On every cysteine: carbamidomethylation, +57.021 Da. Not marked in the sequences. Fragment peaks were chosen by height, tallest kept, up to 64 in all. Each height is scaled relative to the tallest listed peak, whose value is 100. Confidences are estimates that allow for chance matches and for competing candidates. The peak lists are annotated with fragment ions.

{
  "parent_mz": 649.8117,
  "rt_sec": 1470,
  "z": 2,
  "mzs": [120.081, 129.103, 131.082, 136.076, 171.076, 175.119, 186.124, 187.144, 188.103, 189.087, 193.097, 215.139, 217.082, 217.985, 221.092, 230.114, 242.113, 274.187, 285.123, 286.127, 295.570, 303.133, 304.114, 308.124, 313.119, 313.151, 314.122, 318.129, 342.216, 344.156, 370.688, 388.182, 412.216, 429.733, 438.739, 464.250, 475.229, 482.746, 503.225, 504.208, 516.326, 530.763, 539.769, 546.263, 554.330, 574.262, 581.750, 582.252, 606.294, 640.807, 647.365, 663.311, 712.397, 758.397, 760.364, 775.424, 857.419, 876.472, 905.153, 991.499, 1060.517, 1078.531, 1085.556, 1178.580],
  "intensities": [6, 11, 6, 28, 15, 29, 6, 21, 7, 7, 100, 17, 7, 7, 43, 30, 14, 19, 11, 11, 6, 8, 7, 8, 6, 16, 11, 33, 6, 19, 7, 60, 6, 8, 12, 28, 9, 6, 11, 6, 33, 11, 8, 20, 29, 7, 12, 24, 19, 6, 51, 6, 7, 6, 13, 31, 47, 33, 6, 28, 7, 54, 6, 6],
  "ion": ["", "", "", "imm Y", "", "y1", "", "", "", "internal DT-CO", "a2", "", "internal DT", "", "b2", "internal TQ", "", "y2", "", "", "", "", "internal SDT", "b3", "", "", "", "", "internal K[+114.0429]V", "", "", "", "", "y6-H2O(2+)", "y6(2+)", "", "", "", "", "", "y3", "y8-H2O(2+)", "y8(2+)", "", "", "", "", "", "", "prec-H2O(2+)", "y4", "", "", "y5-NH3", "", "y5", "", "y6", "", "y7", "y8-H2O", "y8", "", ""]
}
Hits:
#1 GYSDTQMK[+114.0429]VR, probability 99%
Modifications: a diglycine remnant of ubiquitin on K8
Elemental formula: C53H87N17O19S
Calculated monoisotopic mass: 1297.6085 Da
Error: +0.3 ppm
Source protein: Equilibrative nucleoside transporter protein (A0A0F7SLI9)
Position in protein: 22-31
Taxon: Phaffia rhodozyma
Observed mass: 1297.609 Da

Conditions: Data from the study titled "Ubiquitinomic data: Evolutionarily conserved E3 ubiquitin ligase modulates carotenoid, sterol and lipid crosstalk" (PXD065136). Derived from Phaffia rhodozyma. Recorded for this sample: strain: CBS 6938; genotype: wild type; material: cells; time: 12 h culture; extract: K-ε-GG ubiquitin remnant peptide enrichment. Proteolysis: trypsin. Tandem mass spectra were obtained on Q Exactive HF-X by means of HCD fragmentation.